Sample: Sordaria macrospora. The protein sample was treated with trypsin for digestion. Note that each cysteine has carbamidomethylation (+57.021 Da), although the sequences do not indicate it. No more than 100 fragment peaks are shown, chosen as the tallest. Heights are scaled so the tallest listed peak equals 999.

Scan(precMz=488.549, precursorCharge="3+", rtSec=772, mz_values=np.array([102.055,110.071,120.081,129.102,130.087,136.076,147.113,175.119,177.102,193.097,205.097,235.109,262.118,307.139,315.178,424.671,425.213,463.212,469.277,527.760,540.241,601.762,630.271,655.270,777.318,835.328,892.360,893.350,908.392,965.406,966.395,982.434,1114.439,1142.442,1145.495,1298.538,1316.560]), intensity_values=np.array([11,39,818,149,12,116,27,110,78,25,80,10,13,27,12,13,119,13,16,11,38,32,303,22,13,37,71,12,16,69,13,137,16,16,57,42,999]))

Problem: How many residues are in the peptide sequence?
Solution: 14 residues in total.

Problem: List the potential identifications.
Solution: FGGGYGGGRDDSYR 99%

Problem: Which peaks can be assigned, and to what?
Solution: 120.081 immonium F | 136.076 immonium Y | 175.119 y(1) | 177.102 a(2) | 205.097 b(2) | 262.118 b(3) | 425.213 y(3) | 463.212 y(8) 2+ | 540.241 y(4) | 601.762 y(11) 2+ | 630.271 y(12) 2+ | 655.270 y(5) | 908.392 y(8)-NH3 | 965.406 y(9)-NH3 | 982.434 y(9) | 1145.495 y(10) | 1298.538 y(13)-H2O | 1316.560 y(13)

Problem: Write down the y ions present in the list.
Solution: y1, y3, y4, y5, y8, y9, y10, y11, y12 and y13.

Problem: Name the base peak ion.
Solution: The ion y(13) gives the peak at m/z 1316.560; it corresponds to the last 13 residues (GGGYGGGRDDSYR), charge 1+.